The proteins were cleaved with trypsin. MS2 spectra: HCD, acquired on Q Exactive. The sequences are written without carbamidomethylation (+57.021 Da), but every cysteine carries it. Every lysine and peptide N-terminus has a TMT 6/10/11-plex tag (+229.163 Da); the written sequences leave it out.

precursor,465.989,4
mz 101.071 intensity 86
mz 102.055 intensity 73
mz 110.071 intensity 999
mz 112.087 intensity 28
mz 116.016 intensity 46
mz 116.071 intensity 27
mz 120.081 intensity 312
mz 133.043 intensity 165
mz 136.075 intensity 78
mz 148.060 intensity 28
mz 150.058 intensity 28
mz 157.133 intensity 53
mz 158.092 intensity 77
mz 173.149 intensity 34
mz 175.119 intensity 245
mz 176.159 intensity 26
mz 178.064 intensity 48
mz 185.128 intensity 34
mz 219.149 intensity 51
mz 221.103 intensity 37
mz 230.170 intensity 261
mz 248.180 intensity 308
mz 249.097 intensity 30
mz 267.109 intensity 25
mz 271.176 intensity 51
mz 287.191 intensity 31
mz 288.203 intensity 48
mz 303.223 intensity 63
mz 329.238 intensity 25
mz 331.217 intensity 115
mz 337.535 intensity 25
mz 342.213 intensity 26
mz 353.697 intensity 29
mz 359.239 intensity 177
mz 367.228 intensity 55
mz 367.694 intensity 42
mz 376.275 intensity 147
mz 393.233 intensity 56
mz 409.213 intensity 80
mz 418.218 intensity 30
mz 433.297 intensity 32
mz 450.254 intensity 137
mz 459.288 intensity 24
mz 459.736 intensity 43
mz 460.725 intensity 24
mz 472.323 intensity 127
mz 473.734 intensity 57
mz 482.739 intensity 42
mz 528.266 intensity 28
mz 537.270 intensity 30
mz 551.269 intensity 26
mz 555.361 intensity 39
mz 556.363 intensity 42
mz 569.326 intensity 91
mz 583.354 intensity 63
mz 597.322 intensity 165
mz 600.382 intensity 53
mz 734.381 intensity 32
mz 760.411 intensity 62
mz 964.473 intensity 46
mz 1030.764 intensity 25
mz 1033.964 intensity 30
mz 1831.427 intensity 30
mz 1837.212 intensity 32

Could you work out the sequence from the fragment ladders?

With a charge of 4+, the precursor at m/z 465.989 amounts to 1859.927 Da as a neutral molecule.

y series, read from the C-terminus, beginning at water plus a proton (19.018):
y1 175.119: +156.101 = R
y2 288.203: +113.084 = L/I
y3 359.239: +71.036 = A
y4 472.323: +113.084 = L/I
y5 600.382: +128.059 = Q
y6 760.411: +160.029 = C(+57.02)
Last y ion to MH+: 1100.52 = a gap, left open

b ladder from the N-terminus, baseline proton = 1.007:
b1 393.233: +392.226 = Y with the terminal +229.16
b2 450.254: +57.021 = G
b3 597.322: +147.068 = F
b4 734.381: +137.059 = H
b6 964.473: +230.092 = possibly E + T, or M + V

Given the precursor mass, the b ion at 964.473 and the y ion at 760.411 break bonds that are 137.06 apart: H

These singly charged ions give only part of the sequence: YGFH<230.092>HCQLALR. Any L could be I.

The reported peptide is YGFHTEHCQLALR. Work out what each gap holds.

230.092 = TE (calculated 230.090)
The whole peptide comes to 1859.930 Da, against 1859.927 measured.

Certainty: 99%
Fragment matches: 101.071 Q immonium, 102.055 E immonium, 110.071 H immonium, 112.087 R-NH3 immonium, 120.081 F immonium, 133.043 C(cam) immonium, 136.075 Y immonium, 157.133 int. LA-CO, 158.092 y1-NH3, 175.119 y1, 185.128 int. LA, 230.170 cleaved tag, 249.097 int. EH-H2O, 267.109 int. EH, 271.176 y2-NH3, 288.203 y2, 342.213 y3-NH3, 359.239 y3, 367.694 b4²⁺, 393.233 b1, 409.213 b5-H2O²⁺, 418.218 b5²⁺, 450.254 b2, 472.323 y4, 473.734 b6-H2O²⁺, 482.739 b6²⁺, 551.269 b7²⁺, 569.326 a3, 583.354 y5-NH3, 597.322 b3, 600.382 y5, 734.381 b4, 760.411 y6, 964.473 b6